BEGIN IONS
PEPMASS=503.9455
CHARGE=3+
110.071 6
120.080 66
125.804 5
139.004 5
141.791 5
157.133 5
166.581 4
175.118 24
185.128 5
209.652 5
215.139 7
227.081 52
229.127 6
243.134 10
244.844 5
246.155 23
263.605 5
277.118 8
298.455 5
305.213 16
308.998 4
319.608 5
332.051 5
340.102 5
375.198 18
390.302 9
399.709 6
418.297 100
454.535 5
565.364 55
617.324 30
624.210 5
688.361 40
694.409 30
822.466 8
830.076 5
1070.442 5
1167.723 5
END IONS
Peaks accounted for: b1 (418.297), immonium F (120.080), b2 (565.364), y6 (688.361), b3 (694.409), y5 (617.324), y1 (175.118), y2 (246.155), y3 (375.198), tag ion (305.213), int LE (243.134), a1 (390.302), int FE (277.118), b4 (822.466), int LE-CO (215.139), y2-NH3 (229.127), y7-H2O++ (399.709), int AL (185.128), int AL-CO (157.133)
Top candidate: [+304.2071]-LFEQALEEAR
Confidence: 50%
Runners-up: [+304.2071]-IFEQALEEAR - 50%

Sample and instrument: Digestion: trypsin. Instrument used: Orbitrap Exploris 480. Processing: isotope clusters collapsed and converted to charge 1; other peaks left as measured.